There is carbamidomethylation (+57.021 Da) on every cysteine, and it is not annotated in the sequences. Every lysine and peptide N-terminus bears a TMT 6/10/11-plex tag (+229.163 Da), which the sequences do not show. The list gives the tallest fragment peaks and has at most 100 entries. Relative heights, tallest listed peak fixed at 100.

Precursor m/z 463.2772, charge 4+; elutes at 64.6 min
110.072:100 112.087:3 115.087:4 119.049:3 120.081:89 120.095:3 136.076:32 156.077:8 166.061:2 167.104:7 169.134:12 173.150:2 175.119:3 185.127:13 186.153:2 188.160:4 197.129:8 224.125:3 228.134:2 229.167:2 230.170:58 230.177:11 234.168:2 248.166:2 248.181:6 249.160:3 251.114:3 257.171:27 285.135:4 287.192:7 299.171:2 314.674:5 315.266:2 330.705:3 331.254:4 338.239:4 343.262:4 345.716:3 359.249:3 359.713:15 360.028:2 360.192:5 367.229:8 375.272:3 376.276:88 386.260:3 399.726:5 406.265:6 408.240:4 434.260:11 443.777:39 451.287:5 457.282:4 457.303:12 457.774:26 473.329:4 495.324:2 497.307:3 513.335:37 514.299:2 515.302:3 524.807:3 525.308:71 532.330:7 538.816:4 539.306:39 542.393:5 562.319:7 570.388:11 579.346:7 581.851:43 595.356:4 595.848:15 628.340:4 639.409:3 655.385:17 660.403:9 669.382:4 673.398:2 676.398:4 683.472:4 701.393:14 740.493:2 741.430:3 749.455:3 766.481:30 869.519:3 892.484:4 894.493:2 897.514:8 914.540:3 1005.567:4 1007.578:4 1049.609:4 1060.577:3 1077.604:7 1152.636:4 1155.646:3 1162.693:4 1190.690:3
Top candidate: GFQRPVYLFHK
Probability: 99%
Other contenders: -
Mods: only the fixed ones
Formula: C84[13C]8H138N20[15N]2O18
Intensity explained: 60%
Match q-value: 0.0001
Protein: 7SK snRNA methylphosphate capping enzyme (MEPCE, Q7L2J0)
Residues: 673-683
Protein's organism: Homo sapiens
Neutral mass: 1849.080 Da
Identified fragments: imm. H 110.072, imm. R-NH3 112.087, imm. F 120.081, imm. Y 136.076, PV-CO internal 169.134, PV internal 197.129, intact tag 230.170, y(2)(2+) 257.171, FH internal 285.135, b(1) 287.192, y(3)(2+) 330.705, y(1)-NH3 359.249, b(4)(2+) 359.713, PVY internal 360.192, y(1) 376.276, b(5)-NH3(2+) 399.726, a(2) 406.265, b(5)(2+) 408.240, b(2) 434.260, b(6)(2+) 457.774, y(2)-H2O 495.324, y(2) 513.335, b(7)(2+) 539.306, b(3) 562.319, b(8)(2+) 595.848, y(3) 660.403, b(9)(2+) 669.382, b(4)-NH3 701.393, b(6)-NH3 897.514, b(6) 914.540, a(7) 1049.609, b(7)-NH3 1060.577, b(7) 1077.604, a(8) 1162.693, b(8) 1190.690

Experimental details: The sample is from Homo sapiens. Sample conditions: run type: fraction series; material: cells; fraction: 8. The proteins were cleaved with trypsin. Precursors were fragmented using HCD; instrument: Q Exactive HF.